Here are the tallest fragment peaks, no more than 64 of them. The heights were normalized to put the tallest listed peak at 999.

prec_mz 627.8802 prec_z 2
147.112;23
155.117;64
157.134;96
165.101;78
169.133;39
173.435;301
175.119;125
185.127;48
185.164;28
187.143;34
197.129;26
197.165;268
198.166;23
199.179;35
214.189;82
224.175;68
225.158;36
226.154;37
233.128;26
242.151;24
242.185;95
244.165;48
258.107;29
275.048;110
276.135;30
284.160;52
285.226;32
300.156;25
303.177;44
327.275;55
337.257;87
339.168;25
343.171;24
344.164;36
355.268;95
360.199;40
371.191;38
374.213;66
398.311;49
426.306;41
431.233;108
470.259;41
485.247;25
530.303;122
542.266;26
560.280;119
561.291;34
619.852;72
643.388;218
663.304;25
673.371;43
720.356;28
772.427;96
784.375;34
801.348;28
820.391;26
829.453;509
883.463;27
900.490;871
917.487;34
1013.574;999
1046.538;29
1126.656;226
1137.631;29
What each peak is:
y1: 175.119
y3: 303.177
y4: 360.199
y5: 431.233
y6: 530.303
y7: 643.388
y8: 772.427
y9: 829.453
y10: 900.490
y11: 1013.574
y12: 1126.656
b2: 242.185
b3: 355.268
b4: 426.306
y4-NH3: 343.171
y10-NH3: 883.463
b2-H2O: 224.175
b2-NH3: 225.158
b3-H2O: 337.257
a2: 214.189
a3: 327.275
a4: 398.311
int IA-CO: 157.134
int IA: 185.127
int IAG: 242.151
int AGE: 258.107
int GEL: 300.156
int IAGE: 371.191
Proposed sequence: KIIAGELVAGGAR, 99%
Modifications: none | Elemental formula: C55H99N17O16 | Mass error: +0.2 ppm | Intensity explained: 68% | Backbone bonds with an ion: 11 of 12 | Source protein: Ferredoxin/flavodoxin oxidoreductase,alpha subunit (CD630_01160, Q18CK8) | Stretches of unproven order: G11-A12

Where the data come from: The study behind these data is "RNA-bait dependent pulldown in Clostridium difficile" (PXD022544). The specimen is from Clostridioides difficile 630. Sample details: strain: 630; material: cell lysate; extract: RNA-bait pull-down eluate (streptavidin beads). Protease used: trypsin. Instrument used: Orbitrap Fusion. Fragmentation used: HCD.